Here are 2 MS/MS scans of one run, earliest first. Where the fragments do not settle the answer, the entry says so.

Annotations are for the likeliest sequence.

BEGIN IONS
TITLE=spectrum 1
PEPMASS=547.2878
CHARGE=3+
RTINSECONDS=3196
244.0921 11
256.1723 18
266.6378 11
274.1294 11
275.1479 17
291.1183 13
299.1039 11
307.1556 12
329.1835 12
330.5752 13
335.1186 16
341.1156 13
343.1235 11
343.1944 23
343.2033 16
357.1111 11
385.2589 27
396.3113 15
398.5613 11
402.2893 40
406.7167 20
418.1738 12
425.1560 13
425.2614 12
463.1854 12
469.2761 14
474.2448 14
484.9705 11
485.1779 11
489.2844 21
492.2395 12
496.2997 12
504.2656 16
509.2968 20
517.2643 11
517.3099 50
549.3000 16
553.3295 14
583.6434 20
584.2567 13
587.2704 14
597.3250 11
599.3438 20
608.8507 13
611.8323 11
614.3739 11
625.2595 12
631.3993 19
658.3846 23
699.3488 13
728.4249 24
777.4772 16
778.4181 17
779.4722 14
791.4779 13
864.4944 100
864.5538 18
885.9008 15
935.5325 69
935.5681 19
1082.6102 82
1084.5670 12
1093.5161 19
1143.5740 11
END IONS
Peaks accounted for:
343.20,y3-NH3
864.49,y7
935.53,y8
Candidate: SLNM(ox)ATAAVEIYGKR
Confidence: about even

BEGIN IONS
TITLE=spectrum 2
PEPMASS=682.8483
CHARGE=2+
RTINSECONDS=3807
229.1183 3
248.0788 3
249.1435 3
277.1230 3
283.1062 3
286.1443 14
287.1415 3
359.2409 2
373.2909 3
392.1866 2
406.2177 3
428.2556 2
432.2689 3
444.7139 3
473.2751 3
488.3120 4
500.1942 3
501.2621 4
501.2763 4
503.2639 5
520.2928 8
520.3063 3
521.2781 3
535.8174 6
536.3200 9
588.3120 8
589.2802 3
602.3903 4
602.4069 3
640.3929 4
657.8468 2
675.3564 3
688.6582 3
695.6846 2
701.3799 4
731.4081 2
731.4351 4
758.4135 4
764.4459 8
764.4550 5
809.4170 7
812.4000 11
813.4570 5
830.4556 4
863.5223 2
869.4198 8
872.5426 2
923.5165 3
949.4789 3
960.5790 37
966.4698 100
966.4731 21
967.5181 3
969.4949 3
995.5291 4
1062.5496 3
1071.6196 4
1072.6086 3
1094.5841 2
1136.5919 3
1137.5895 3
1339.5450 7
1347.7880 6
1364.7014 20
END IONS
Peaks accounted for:
229.12,b2
286.14,b3
812.40,b8
869.42,y8
966.47,y9
1062.55,y10-NH3
1136.59,y11
1137.59,y11 iso1
1364.70,precursor
Candidate: LDGIPGQMNAVHI
Confidence: about even

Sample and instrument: Species in the dataset: Saccharomyces cerevisiae and Escherichia coli str. K-12 substr. W3110. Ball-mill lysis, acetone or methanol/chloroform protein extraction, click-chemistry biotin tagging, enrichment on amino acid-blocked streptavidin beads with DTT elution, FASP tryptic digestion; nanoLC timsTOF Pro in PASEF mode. Sample details: material: biogas reactor cell suspension; treatment: ethanol with azidohomoalanine; time: 24 h; extract: newly synthesised protein eluate (amino acid-blocked streptavidin beads). The peptides result from digestion with trypsin. Instrument of acquisition: Bruker Daltonics timsTOF series.